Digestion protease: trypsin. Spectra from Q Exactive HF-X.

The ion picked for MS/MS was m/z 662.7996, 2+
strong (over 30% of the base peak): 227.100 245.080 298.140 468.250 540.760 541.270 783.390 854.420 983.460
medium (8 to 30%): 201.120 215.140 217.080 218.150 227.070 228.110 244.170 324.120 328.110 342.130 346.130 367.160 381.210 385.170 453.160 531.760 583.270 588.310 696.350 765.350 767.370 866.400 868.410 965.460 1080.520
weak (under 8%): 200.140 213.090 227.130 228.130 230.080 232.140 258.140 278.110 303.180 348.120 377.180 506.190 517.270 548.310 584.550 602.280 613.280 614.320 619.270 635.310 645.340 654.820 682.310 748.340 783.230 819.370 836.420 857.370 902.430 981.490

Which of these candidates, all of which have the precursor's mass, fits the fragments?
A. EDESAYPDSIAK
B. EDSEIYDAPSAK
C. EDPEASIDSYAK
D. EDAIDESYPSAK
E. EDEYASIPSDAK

C
How many b and y ions does each candidate match? 4 for A, 5 for B, 12 for C, 4 for D and 5 for E.

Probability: 99%
Matched peaks:
y2-H2O: 200.140
y2-NH3: 201.120
a2: 217.080
y2: 218.150
b2-H2O: 227.070
int(PE): 227.100
b2: 245.080
int(PEA): 298.140
b3-H2O: 324.120
b3: 342.130
y3: 381.210
int(PEAS): 385.170
b4-H2O: 453.160
y4: 468.250
y10-H2O^2: 531.760
y10^2: 540.760
y5: 583.270
int(PEASID): 613.280
y6: 696.350
y7: 783.390
y8-H2O: 836.420
y8: 854.420
y9-H2O: 965.460
y9: 983.460
y10: 1080.520